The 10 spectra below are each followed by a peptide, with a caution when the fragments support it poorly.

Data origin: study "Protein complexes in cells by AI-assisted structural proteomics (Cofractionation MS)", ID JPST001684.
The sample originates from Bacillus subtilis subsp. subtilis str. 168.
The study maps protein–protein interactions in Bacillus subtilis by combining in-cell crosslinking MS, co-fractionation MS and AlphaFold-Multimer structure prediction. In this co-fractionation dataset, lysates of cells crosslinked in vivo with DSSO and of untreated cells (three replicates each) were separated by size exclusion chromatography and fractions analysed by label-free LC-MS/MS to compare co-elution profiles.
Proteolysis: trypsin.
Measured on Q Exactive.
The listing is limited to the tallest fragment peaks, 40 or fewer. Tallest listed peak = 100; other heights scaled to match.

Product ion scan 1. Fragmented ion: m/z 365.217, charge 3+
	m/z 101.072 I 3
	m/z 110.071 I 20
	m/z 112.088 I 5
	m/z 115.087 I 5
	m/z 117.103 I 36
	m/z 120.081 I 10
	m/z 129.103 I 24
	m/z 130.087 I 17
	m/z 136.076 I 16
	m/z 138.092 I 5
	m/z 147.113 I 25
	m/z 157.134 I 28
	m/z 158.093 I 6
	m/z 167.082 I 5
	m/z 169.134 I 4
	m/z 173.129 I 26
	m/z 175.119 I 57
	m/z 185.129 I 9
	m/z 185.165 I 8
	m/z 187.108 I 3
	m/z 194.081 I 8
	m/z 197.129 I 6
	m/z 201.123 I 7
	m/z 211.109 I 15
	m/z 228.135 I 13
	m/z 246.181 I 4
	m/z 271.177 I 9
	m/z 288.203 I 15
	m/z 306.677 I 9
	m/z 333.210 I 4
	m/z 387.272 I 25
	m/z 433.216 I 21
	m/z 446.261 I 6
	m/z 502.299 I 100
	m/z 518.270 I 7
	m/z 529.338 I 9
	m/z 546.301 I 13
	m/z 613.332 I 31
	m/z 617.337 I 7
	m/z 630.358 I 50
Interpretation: not identified

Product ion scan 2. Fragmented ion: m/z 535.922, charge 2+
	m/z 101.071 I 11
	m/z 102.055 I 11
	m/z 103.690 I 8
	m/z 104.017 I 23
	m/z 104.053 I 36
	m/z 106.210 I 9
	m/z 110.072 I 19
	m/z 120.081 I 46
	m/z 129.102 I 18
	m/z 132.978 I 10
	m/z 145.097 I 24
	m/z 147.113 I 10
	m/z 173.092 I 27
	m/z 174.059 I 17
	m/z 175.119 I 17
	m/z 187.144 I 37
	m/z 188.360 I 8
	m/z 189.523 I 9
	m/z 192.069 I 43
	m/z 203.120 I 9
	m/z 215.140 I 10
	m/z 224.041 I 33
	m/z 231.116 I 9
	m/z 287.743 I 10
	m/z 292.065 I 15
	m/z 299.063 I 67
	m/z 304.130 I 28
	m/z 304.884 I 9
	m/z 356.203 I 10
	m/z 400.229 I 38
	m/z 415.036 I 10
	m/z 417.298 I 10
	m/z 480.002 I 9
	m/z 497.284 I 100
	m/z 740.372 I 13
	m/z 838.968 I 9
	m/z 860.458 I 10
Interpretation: unidentified

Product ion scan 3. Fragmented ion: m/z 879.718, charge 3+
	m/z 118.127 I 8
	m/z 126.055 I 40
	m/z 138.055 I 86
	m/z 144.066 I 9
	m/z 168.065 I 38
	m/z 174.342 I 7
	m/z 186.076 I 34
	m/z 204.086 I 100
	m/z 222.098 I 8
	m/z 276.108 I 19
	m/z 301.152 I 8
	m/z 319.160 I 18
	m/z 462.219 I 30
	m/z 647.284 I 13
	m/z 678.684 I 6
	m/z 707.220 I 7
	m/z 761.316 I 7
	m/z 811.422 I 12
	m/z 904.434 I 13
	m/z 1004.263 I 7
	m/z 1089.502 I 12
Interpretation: no reliable match

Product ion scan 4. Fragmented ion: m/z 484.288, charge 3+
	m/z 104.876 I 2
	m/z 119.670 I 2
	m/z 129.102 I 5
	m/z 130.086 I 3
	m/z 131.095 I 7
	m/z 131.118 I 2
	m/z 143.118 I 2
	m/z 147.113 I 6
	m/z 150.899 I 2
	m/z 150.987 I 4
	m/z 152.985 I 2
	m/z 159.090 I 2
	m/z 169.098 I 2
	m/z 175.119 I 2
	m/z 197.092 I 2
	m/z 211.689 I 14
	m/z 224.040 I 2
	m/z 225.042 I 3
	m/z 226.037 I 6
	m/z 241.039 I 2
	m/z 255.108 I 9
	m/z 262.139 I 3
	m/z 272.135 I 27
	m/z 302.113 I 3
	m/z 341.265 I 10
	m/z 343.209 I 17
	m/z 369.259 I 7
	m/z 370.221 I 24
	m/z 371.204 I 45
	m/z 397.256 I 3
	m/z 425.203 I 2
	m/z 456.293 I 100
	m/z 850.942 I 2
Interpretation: none found

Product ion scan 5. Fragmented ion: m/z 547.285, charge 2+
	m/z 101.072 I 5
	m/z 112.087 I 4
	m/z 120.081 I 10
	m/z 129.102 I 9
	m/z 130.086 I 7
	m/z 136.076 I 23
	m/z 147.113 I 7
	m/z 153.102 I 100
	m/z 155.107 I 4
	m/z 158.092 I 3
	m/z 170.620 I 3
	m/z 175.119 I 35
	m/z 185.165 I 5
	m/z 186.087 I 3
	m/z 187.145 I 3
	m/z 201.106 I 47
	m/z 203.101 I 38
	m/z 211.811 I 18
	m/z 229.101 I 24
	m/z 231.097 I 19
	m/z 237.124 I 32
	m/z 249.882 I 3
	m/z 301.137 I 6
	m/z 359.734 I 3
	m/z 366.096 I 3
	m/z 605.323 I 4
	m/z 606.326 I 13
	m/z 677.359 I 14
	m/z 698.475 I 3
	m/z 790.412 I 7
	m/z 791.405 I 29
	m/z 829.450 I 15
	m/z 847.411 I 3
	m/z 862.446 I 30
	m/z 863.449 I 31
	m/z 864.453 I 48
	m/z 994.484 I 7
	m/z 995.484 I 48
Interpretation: not identified

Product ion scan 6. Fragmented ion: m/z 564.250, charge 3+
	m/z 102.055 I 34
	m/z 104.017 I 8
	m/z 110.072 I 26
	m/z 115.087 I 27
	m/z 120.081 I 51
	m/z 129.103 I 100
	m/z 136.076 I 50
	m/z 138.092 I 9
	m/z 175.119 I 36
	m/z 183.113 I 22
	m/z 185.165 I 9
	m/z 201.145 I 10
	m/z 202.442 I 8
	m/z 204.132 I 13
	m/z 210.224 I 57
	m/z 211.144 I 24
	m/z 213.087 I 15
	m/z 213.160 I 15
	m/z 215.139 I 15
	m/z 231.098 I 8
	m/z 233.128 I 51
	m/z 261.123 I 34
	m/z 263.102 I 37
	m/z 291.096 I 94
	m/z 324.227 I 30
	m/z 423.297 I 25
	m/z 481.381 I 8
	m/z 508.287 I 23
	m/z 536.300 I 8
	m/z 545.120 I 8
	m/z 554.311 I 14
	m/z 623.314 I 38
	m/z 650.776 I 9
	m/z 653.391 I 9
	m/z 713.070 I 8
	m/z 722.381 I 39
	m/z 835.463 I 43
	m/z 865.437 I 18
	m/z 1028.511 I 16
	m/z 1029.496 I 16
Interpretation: unidentified

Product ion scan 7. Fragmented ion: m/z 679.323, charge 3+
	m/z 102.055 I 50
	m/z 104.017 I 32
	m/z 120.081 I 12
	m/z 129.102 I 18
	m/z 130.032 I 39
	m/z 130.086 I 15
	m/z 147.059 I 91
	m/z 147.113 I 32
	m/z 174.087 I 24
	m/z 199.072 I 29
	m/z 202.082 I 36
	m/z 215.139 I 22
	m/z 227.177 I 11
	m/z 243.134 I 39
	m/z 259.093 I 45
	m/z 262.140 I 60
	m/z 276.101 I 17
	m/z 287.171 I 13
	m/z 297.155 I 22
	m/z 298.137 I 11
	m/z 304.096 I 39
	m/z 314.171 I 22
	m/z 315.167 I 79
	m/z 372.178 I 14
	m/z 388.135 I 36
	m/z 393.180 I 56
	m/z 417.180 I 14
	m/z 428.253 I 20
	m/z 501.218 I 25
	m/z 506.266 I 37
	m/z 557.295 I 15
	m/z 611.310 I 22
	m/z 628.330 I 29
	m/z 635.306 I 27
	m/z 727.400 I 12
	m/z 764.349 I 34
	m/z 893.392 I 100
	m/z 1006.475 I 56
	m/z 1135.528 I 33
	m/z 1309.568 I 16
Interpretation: unassigned

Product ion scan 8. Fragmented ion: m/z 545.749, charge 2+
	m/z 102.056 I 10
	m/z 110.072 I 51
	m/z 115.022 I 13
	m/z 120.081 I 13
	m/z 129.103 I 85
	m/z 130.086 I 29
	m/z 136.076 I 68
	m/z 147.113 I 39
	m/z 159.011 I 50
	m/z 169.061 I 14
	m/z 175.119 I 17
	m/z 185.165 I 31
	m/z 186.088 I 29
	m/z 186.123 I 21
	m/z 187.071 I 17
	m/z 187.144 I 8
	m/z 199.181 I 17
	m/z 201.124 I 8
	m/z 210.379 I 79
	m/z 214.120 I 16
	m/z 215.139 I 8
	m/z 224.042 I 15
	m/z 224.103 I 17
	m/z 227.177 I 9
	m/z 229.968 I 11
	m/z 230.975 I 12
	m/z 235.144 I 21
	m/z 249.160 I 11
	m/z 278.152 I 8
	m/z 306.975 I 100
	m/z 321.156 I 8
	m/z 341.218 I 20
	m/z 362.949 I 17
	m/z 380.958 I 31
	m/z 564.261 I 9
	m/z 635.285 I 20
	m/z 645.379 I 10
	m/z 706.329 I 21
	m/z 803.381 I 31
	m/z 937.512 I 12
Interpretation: not identified

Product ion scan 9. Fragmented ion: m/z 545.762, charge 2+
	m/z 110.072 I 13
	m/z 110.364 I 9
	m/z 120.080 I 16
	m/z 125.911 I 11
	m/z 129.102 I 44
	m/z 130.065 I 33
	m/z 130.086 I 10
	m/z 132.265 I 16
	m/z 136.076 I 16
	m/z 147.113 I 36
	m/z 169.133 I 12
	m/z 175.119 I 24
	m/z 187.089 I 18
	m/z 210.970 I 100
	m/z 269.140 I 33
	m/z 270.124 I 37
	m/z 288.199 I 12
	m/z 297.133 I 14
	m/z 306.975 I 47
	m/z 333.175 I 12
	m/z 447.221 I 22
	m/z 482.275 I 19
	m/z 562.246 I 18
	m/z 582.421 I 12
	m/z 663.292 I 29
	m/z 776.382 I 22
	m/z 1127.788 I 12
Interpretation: no confident match

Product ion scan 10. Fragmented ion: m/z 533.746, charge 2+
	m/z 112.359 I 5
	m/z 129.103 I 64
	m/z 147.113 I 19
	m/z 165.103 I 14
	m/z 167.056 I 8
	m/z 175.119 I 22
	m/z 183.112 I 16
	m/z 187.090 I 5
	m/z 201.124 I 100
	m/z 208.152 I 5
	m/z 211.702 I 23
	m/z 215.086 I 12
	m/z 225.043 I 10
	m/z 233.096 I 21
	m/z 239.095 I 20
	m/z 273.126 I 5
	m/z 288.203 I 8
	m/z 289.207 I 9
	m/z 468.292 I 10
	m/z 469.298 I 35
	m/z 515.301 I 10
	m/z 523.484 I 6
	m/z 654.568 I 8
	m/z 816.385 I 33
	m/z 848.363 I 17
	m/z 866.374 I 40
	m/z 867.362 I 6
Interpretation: unassigned